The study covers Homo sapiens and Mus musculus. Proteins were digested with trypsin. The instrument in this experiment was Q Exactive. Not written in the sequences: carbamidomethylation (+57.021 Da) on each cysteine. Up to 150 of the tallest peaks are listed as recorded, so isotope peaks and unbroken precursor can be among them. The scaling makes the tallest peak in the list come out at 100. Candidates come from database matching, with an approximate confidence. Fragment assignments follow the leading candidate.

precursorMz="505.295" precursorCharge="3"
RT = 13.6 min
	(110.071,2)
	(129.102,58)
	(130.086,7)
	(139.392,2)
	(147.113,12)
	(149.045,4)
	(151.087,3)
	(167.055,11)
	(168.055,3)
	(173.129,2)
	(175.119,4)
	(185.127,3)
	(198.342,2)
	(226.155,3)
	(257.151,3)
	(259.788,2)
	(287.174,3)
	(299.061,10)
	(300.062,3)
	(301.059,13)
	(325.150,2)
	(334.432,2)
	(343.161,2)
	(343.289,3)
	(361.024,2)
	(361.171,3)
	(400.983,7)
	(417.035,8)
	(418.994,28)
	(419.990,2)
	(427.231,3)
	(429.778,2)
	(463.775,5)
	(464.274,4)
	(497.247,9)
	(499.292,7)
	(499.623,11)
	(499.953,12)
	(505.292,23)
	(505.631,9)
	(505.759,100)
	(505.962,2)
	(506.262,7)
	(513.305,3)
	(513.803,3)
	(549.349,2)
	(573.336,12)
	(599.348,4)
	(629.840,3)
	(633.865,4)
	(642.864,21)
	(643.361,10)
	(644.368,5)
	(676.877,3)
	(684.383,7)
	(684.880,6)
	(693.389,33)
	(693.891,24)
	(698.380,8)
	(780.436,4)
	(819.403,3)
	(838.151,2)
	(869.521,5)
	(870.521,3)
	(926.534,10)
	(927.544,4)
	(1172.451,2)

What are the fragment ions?
| m/z | ion |
|---|---|
| 129.102 | y1-18 |
| 693.389 | y15^2+ |
| 693.891 | y15^2+ isotope |
| 505.292 | precursor^3+ |
| 642.864 | y14^2+ |
| 147.113 | y1 |
| 499.953 | precursor-17^3+ isotope |
| 573.336 | y6 |
| 499.623 | precursor-17^3+ |
| 643.361 | y14^2+ isotope |
| 926.534 | y10 |
| 505.631 | precursor^3+ isotope |
| 130.086 | y1-17 |
| 684.383 | b15^2+ |
| 499.292 | precursor-18^3+ |
| 684.880 | b15^2+ isotope |
| 463.775 | y10^2+ |
| 869.521 | y9 |
| 599.348 | y13^2+ |
| 927.544 | y10 isotope |
| 464.274 | y10^2+ isotope |
| 633.865 | y14-18^2+ |
| 513.305 | y11^2+ |
| 287.174 | y6^2+ |
| 427.231 | PSGGK internal |
| 361.171 | TSAT internal |
| 513.803 | y11^2+ isotope |
| 870.521 | y9 isotope |
| 505.962 | precursor^3+ 2nd isotope |

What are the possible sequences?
{"KTSATVGPKAPSGGKK": 0.99}

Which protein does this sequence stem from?
Histone H2AX (H2AX, P16104, Homo sapiens), residues 120 to 135.

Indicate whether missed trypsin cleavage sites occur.
3 left uncut: after K1, K9 and K15.

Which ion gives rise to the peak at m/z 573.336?
For m/z 573.336, the assignment is y6: the last 6 residues (PSGGKK), charge 1+.